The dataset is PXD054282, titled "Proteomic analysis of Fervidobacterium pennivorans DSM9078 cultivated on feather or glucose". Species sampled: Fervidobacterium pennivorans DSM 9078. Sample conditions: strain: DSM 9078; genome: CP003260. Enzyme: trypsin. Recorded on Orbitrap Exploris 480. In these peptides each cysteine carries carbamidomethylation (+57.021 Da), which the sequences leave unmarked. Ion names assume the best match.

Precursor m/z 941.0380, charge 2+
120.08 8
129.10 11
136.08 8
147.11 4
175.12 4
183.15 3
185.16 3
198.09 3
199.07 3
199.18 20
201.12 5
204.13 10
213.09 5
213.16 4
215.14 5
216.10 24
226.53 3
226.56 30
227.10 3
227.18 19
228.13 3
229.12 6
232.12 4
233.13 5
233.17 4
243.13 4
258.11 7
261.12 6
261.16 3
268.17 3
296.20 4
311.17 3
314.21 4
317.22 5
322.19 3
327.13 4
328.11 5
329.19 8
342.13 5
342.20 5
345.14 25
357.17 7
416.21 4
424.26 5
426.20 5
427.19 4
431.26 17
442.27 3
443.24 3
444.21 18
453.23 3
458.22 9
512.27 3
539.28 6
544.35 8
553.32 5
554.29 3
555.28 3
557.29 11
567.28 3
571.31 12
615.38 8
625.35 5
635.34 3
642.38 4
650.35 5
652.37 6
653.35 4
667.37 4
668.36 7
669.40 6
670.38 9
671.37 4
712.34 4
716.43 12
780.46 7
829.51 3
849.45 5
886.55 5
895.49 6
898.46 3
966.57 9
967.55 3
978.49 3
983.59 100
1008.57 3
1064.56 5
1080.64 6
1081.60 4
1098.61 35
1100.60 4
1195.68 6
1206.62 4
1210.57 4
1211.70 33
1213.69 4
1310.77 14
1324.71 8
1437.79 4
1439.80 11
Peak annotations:
* 983.59 = y10
* 1098.61 = y11
* 1211.70 = y12
* 345.14 = internal-SQE
* 216.10 = internal-SQ
* 199.18 = a2
* 227.18 = b2
* 444.21 = internal-SQEV
* 431.26 = y4
* 1310.77 = y13
* 716.43 = y7
* 571.31 = b5
* 129.10 = y1-H2O
* 1439.80 = y14
* 204.13 = y2
* 670.38 = b6
* 458.22 = internal-LSQE
* 966.57 = y10-NH3
* 544.35 = y5
* 615.38 = y6
* 258.11 = internal-QE
* 357.17 = internal-QEV
* 229.12 = internal-EV
* 652.37 = b6-H2O
* 886.55 = y9
* 424.26 = b4-H2O
* 201.12 = internal-LS
* 317.22 = y3
* 215.14 = internal-IT
* 213.09 = internal-DP
* 342.20 = internal-EVI
* 327.13 = internal-SQE-H2O
* 314.21 = b3
* 653.35 = b6-NH3
* 147.11 = y1
* 213.16 = internal-VI
* 642.38 = a6
* 1081.60 = y11-NH3
* 296.20 = b3-H2O
* 554.29 = b5-NH3
* 185.16 = internal-VI-CO
* 198.09 = internal-SQ-H2O
* 442.27 = b4
* 268.17 = internal-PGI
* 228.13 = internal-LN
* 829.51 = y8
Putative peptide: LLSQEVIDPGITALNLGK, 0.99
Modifications: none
Chemical formula: C84H145N21O27
Calculated mass: 1880.0619 Da
Backbone bonds with an ion: 16 of 17
Source protein: ABC-type dipeptide transport system, periplasmic component (Ferpe_1462, H9UDD8)
Position in protein: 185-202
Neutral mass: 1880.061 Da